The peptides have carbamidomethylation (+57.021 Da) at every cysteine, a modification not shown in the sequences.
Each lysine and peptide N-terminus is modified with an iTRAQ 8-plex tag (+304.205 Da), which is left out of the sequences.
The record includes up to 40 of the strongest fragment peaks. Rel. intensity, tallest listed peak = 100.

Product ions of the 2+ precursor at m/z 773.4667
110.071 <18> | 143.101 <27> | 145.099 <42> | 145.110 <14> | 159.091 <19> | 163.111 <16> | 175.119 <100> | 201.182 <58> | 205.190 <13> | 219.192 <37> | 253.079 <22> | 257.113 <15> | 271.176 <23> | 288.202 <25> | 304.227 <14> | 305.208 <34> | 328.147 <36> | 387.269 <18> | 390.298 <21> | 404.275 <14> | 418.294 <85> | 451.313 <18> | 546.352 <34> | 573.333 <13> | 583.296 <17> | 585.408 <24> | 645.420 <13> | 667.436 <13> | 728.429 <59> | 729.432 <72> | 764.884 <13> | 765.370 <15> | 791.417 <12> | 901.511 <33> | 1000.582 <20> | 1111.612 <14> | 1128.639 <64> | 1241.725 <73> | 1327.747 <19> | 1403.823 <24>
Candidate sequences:
  IQVSQIGEVLR - near certain, 99%
Modifications: only the fixed ones; Elemental formula: C61[13C]7H120N19[15N]O20; Monoisotopic mass: 1544.9193 Da; Precursor error: -0.3 ppm; Matched intensity: 39%; Source protein: Myosin essential light chain (C7M84_001377, A0A3R7N886); Observed mass: 1544.919 Da; Residues the ladder does not order: S4-I6, G7-E8
Identified fragments: 175.119 y1, 271.176 y2-17, 288.202 y2, 387.269 y3, 390.298 a1, 418.294 b1, 546.352 b2, 573.333 y5, 645.420 b3, 901.511 y8, 1000.582 y9, 1111.612 y10-17, 1128.639 y10

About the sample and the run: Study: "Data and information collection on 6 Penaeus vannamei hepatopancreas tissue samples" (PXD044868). Species of origin: Penaeus vannamei. Recorded for this sample: material: hepatopancreas; treatment: white spot syndrome virus infection; time: 12 h post infection. The digestion used trypsin. The spectra were recorded on Q Exactive HF.